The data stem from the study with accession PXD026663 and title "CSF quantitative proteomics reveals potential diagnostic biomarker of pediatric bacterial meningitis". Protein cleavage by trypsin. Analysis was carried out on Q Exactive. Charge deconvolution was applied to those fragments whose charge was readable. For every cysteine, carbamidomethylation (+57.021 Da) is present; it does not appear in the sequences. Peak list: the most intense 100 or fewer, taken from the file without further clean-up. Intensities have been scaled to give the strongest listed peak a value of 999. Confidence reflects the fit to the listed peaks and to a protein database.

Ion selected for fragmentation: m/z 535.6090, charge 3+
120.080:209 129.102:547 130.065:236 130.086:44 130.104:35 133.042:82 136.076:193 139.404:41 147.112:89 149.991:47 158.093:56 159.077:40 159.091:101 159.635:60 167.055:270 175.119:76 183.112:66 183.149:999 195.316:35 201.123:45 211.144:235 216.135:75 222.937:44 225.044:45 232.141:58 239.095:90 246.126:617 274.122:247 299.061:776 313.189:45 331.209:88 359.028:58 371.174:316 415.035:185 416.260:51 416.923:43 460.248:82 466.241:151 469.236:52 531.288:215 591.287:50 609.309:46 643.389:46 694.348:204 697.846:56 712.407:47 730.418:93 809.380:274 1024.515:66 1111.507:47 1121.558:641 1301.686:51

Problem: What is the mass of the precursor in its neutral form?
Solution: The expression (m/z − 1.00728) × 3 evaluates to 1603.805 Da.

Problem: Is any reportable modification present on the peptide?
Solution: No, there is none to report.

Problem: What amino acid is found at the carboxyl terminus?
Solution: Arginine, written R.

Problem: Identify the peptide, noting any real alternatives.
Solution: PICLPSKDYAEVGR - 99%

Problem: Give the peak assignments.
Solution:
ion	m/z
y1	175.119
y2	232.141
y3	331.209
y4	460.248
y5	531.288
y6	694.348
y7	809.380
y8++	469.236
y9	1024.515
y10	1121.558
y12++	697.846
b2	211.144
b3	371.174
y1-NH3	158.093
y11-NH3++	609.309
b4-H2O	466.241
a2	183.149
internal SK	216.135
internal IC-CO	246.126
internal IC	274.122
internal PSK	313.189
C(cam) immonium	133.042
Y immonium	136.076

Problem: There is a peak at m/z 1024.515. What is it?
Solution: m/z 1024.515 is y9: the last 9 residues (SKDYAEVGR), charge 1+.

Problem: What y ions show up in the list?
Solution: y1, y2, y3, y4, y5, y6, y7, y8, y9, y10 and y12.